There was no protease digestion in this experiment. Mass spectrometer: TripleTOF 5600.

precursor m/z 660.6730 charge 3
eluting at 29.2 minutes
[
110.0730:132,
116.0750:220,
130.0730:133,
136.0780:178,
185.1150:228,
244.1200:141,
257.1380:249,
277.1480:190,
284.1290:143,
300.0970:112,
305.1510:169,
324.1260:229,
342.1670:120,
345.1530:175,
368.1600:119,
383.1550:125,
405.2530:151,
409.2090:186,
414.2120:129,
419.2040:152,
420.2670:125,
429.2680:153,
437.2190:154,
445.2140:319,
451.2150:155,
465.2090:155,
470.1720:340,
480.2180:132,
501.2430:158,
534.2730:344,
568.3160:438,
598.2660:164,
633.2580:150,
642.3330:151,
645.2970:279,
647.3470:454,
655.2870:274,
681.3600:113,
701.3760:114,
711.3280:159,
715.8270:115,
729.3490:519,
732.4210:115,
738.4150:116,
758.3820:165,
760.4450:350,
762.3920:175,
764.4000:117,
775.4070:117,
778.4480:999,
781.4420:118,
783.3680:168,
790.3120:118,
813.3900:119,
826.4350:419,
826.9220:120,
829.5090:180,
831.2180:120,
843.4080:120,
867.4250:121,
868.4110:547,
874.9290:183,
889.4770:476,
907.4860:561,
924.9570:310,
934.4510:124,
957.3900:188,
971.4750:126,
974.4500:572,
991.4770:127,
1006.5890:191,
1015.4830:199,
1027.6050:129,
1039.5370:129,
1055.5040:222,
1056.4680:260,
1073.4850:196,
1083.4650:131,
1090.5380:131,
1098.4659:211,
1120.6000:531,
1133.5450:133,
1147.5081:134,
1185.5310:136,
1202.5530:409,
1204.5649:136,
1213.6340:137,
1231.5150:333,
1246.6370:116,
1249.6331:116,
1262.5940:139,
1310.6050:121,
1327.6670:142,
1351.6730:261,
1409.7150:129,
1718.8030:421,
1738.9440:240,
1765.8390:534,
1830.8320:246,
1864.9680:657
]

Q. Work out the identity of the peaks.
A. 568.3160 is y5; 778.4480 is y7 +PI; 907.4860 is y8 +E; 1006.5890 is y9 +V; 1120.6000 is y10 +N; 1864.9680 is y16; 729.3490 is b6; 974.4500 is b8 +MN; 1073.4850 is b9 +V; 1202.5530 is b10 +E; 868.4110 is b15^2+; 924.9570 is b16^2+ +I; 760.4450 is y7-18; 889.4770 is y8-18; 738.4150 is y13-17^2+; 598.2660 is b5-18; 711.3280 is b6-18; 957.3900 is b8-17; 1055.5040 is b9-18; 1056.4680 is b9-17; 1185.5310 is b10-17; 1718.8030 is b15-17; 1830.8320 is b16-18; 437.2190 is int(IHAD); 501.2430 is int(DEKQ); 534.2730 is int(PIHAD); 110.0730 is immonium H

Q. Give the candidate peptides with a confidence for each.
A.
1. DDEKQLMNVEPIHADIL (near certain, 99%)

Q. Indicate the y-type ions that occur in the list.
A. y5, y7, y8, y9, y10 and y16.

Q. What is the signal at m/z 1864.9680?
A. The peak at m/z 1864.9680 comes from y16, that is, the last 16 residues (DEKQLMNVEPIHADIL), charge 1+.

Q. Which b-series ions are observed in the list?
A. b6, b8, b9, b10, b15 and b16.

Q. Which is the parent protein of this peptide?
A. Receptor-type tyrosine-protein phosphatase C (PTPRC, P08575), residues 622 to 638.